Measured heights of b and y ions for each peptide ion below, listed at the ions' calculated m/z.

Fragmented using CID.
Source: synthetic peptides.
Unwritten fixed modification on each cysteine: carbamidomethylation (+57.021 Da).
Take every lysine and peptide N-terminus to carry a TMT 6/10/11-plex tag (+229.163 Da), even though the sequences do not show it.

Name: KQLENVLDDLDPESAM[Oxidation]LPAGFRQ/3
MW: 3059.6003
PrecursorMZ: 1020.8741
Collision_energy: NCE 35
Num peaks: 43
414.789 1 b3++
479.310 4 b4++
507.267 2 y4
536.332 12 b5++
547.277 1 y10++
578.305 1 y5
585.866 13 b6++
587.428 2 b1
642.408 7 b7++
660.324 9 y12++
675.357 30 y6
699.922 23 b8++
715.487 1 b2
757.435 38 b9++
788.441 7 y7
813.977 13 b10++
828.571 1 b3
871.490 100 b11++
920.017 2 b12++
935.477 6 y8
957.613 3 b4
984.538 11 b13++
1006.514 3 y9
1063.573 5 b15++
1071.656 2 b5
1093.546 8 y10
1137.090 15 b16++
1170.725 3 b6
1193.632 25 b17++
1222.589 2 y11
1277.677 3 b19++
1283.809 2 b7
1319.641 48 y12
1379.722 2 b21++
1398.836 3 b8
1434.668 8 y13
1457.773 1 b22++
1513.863 2 b9
1547.752 3 y14
1626.947 2 b10
1662.779 3 y15
1741.974 10 b11
1777.806 2 y16

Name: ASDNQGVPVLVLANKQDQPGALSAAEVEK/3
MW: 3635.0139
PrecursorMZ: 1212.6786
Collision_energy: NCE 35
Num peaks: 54
376.276 7 y1
388.239 1 b2
503.266 15 b3
505.318 3 y2
602.343 2 y10++
604.387 6 y3
617.309 6 b4
714.898 1 y12++
733.429 5 y4
745.368 5 b5
802.389 14 b6
804.466 5 y5
836.441 1 y14++
875.504 5 y6
901.458 33 b7
962.536 11 y7
983.080 19 b15++
998.510 4 b8
1015.070 10 y15++
1047.110 10 b16++
1072.092 15 y16++
1075.620 11 y8
1097.579 18 b9
1104.623 100 b17++
1107.610 4 y17++
1146.657 5 y9
1164.152 13 y18++
1168.652 64 b18++
1203.678 3 y10
1245.689 5 b20++
1270.228 8 y20++
1281.208 11 b21++
1300.731 30 y11
1309.731 9 b11
1337.750 12 b22++
1368.289 56 y22++
1381.266 2 b23++
1416.785 3 b24++
1417.823 5 y23++
1422.815 3 b12
1428.790 28 y12
1446.334 14 y24++
1452.303 4 b25++
1493.853 5 b13
1510.363 4 y25++
1516.824 8 b26++
1543.817 6 y13
1566.359 12 b27++
1567.385 38 y26++
1607.895 4 b14
1624.898 2 y27++
1630.880 19 b28++
1668.414 5 y28++
1671.875 5 y14

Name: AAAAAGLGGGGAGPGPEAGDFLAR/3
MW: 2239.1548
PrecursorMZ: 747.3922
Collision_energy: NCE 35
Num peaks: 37
246.156 7 y2
301.207 4 b1
339.682 4 y6++
359.240 11 y3
372.244 2 b2
443.282 5 b3
506.309 5 y4
514.319 7 b4
516.759 4 y10++
565.285 4 y11++
585.356 18 b5
621.336 11 y5
642.377 27 b6
678.357 30 y6
714.847 34 y16++
749.394 2 y7
755.461 29 b7
799.900 14 y18++
812.483 18 b8
828.410 12 y19++
863.929 7 y20++
869.504 14 b9
878.437 4 y8
899.448 7 y21++
926.526 16 b10
934.966 5 y22++
970.485 4 y23++
975.489 34 y9
983.547 16 b11
1032.511 9 y10
1054.584 71 b12
1111.606 66 b13
1129.564 100 y11
1186.585 59 y12
1257.622 4 y13
1265.680 7 b15
1314.644 4 y14

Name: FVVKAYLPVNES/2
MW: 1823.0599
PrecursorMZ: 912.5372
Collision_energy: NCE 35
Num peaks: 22
349.135 4 y3
377.239 5 b1
448.204 2 y4
476.307 8 b2
545.257 31 y5
575.375 6 b3
583.871 50 b6++
640.413 100 b7++
658.341 8 y6
688.939 9 b8++
724.422 7 y11++
738.473 40 b9++
795.495 46 b10++
860.016 84 b11++
932.633 10 b4
1003.670 13 b5
1166.734 33 b6
1249.699 7 y9
1279.818 95 b7
1348.767 5 y10
1447.836 4 y11
1475.939 3 b9

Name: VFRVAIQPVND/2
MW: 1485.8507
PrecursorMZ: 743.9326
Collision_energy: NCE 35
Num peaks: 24
248.088 9 y2
329.239 6 b1
347.156 1 y3
401.760 4 b5++
444.209 32 y4
458.303 6 b6++
476.307 2 b2
506.283 2 y9++
522.332 59 b7++
570.858 51 b8++
572.267 12 y5
620.392 80 b9++
632.408 5 b3
677.414 100 b10++
685.352 6 y6
731.477 8 b4
802.514 10 b5
855.457 1 y8
915.598 35 b6
1011.558 3 y9
1043.656 95 b7
1140.709 1 b8
1158.627 13 y10
1239.777 13 b9

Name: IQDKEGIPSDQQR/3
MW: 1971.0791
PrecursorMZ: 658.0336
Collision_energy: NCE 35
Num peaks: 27
303.178 1 y2
343.254 4 b1
365.678 2 y6++
431.236 44 y3
471.313 3 b2
472.302 7 b4++
515.252 1 y9++
536.824 16 b5++
546.263 1 y4
565.335 26 b6++
586.340 41 b3
621.877 82 b7++
633.295 2 y5
670.403 2 b8++
693.881 72 y10++
713.919 5 b9++
730.348 30 y6
751.394 4 y11++
771.432 100 b10++
815.423 12 y12++
835.462 7 b11++
843.432 2 y7
899.491 11 b12++
900.453 25 y8
1029.496 2 y9
1242.746 2 b7
1386.754 1 y10

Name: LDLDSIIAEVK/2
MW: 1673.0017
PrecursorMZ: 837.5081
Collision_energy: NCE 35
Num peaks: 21
343.254 6 b1
376.276 21 y1
458.281 28 b2
475.344 16 y2
571.365 7 b3
604.387 11 y3
666.385 1 y10++
675.424 22 y4
686.392 49 b4
773.424 24 b5
788.508 100 y5
886.508 16 b6
901.592 5 y6
988.624 39 y7
999.592 16 b7
1070.630 9 b8
1103.651 10 y8
1199.672 15 b9
1216.735 17 y9
1298.740 9 b10
1331.762 8 y10

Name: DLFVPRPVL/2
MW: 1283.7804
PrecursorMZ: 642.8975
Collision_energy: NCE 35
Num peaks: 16
231.170 1 y2
328.223 12 y3
345.197 48 b1
458.281 26 b2
479.290 100 b6++
484.324 4 y4
527.816 6 b7++
577.350 49 b8++
581.377 38 y5
605.350 58 b3
680.445 18 y6
704.418 99 b4
801.471 3 b5
827.514 37 y7
940.598 72 y8
957.572 7 b6

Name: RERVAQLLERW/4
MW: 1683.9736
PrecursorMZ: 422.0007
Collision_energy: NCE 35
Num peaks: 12
205.097 17 y1
323.865 83 b6+++
361.198 92 y2
399.254 50 b8+++
442.268 42 b9+++
485.293 100 b6++
490.241 92 y3
494.302 25 b10+++
541.835 100 b7++
598.377 17 b8++
603.325 50 y4
716.409 8 y5

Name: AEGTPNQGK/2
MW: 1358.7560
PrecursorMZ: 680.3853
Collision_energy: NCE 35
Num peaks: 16
301.207 13 b1
376.276 5 y1
386.729 3 y5++
430.250 23 b2
433.297 16 y2
487.271 11 b3
561.356 16 y3
588.319 61 b4
675.399 2 y4
772.451 100 y5
799.415 11 b6
873.499 7 y6
927.473 8 b7
930.521 41 y7
984.495 4 b8
1059.563 13 y8